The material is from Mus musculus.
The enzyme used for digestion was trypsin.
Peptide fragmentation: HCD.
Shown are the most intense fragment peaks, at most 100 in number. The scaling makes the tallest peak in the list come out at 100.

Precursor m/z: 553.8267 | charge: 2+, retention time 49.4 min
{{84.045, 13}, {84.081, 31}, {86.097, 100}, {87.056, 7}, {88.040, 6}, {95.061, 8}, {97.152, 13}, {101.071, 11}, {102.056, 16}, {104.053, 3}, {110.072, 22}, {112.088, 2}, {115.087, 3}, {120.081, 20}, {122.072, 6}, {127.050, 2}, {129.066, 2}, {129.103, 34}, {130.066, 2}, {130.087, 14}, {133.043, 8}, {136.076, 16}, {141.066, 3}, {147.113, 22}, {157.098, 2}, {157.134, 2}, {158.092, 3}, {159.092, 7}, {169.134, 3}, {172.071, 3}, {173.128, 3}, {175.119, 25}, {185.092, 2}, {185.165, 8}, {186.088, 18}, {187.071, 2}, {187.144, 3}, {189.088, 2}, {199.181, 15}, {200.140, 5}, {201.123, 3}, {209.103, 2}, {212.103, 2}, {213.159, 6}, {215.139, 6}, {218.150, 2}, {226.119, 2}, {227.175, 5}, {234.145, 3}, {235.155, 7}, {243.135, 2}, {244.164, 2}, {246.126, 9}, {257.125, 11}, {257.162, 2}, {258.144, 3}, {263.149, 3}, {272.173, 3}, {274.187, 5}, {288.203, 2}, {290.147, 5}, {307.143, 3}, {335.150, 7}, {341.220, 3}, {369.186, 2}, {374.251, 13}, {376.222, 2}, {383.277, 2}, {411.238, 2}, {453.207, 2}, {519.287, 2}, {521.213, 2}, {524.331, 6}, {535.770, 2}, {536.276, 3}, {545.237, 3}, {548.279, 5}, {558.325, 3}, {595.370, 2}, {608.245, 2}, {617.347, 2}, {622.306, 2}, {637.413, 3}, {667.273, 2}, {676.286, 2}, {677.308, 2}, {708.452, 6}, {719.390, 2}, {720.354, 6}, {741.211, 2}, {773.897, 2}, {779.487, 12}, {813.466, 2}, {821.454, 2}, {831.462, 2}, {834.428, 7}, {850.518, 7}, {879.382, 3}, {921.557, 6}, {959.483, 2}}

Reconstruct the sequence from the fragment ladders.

The neutral mass of the precursor (m/z 553.8267, 2+) is 1105.639 Da.

y series, reading in from the C-terminus, initial value water plus a proton (19.018):
y1 175.119: +156.101 = R
y2 288.203: +113.084 = L/I
y4 524.331: +236.128 = a gap that fits H + V (order open)
y5 637.413: +113.082 = L/I
y6 708.452: +71.039 = A
y7 779.487: +71.035 = A
y8 850.518: +71.031 = A
y9 921.557: +71.039 = A
From the last y ion to the intact peptide (MH+): 185.09 = a gap that fits A + N, or G + Q (order open)

The b-ion series, read from the N-terminus, with a start of 1.007 (one proton):
b2 186.088: +185.081 = a gap that fits A + N, or G + Q (order open)
b3 257.125: +71.037 = A

Partial sequence: (185.081 Da)AAAAL(236.128 Da)LR. Each L may be isoleucine.

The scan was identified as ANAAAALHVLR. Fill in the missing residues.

185.081 = AN (calculated 185.080)
236.128 = HV (calculated 236.127)
The peptide's calculated mass is 1105.636 Da.

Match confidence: near certain
Annotation: imm L/I (86.097); imm N (87.056); imm H (110.072); imm R-NH3 (112.088); a2+ (158.092); y1+ (175.119); b2+ (186.088); b3+ (257.125); y2+ (288.203); b6-NH3+ (453.207); y4+ (524.331); y5+ (637.413); y6+ (708.452); y7+ (779.487); y8+ (850.518); y9+ (921.557)